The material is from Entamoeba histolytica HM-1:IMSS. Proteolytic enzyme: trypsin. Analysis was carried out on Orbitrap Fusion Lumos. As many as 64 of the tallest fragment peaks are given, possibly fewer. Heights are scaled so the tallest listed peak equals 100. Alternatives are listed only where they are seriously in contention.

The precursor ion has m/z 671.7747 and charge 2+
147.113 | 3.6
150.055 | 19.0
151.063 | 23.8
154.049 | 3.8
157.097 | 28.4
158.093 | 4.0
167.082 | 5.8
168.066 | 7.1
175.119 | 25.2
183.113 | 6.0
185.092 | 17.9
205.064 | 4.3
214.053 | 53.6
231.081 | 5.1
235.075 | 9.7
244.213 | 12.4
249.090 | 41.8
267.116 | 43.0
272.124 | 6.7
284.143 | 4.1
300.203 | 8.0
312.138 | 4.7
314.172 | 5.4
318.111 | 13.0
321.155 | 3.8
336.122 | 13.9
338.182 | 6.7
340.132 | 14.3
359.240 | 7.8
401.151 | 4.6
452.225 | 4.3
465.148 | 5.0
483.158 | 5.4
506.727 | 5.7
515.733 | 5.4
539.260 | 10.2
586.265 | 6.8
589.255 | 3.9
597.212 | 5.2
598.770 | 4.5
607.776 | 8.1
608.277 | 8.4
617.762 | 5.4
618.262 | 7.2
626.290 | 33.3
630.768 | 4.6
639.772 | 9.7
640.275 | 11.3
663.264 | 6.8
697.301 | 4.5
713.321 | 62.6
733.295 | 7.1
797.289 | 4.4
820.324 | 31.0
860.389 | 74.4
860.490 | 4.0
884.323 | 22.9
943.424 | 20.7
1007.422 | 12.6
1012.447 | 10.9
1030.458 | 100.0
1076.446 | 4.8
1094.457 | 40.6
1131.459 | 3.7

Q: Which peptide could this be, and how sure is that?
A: TM(ox)SM(ox)FSSSNYR, probability 99%

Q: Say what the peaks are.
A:
1030.458,y9-64
860.389,y7
713.321,y6
249.090,b2
1094.457,y9
626.290,y5
175.119,y1
943.424,y8-64
185.092,b2-64
336.122,b3
318.111,b3-18
1007.422,y8
640.275,p-64^2 13C
539.260,y4
639.772,p-64^2
608.277,y5-18
663.264,p-17^2
338.182,y2
272.124,b3-64
483.158,b4
231.081,b2-18
465.148,b4-18
1076.446,y9-18
452.225,y3
158.093,y1-17
321.155,y2-17